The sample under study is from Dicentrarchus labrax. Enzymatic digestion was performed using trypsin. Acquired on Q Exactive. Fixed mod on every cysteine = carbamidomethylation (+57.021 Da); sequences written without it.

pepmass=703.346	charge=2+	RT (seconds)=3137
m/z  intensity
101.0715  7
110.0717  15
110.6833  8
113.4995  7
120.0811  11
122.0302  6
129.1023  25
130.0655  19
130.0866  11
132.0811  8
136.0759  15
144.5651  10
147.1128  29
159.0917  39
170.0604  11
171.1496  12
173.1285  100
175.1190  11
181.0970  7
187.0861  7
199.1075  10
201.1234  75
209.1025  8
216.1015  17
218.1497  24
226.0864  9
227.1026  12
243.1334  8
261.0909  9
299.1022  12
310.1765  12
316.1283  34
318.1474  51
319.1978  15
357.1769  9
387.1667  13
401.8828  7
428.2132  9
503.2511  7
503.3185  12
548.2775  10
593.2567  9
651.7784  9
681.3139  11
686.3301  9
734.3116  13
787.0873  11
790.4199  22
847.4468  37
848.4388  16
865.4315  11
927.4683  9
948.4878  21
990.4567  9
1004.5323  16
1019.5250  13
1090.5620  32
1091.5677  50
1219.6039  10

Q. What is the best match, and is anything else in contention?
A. WEAATGPVQQYR
Certainty: very strong

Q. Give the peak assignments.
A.
175.12	y1
790.42	y6
847.45	y7
948.49	y8
1019.53	y9
1090.56	y10
1219.60	y11
316.13	b2
387.17	b3
101.07	Q immonium
136.08	Y immonium
159.09	W immonium

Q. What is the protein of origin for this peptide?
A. Collagen alpha-1(XII) chain (col12a1a, A0A8C4DV43), residues 2015 to 2026.

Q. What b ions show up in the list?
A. b2 and b3.

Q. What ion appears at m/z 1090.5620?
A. For m/z 1090.5620, the assignment is y10: the last 10 residues (AATGPVQQYR), charge 1+.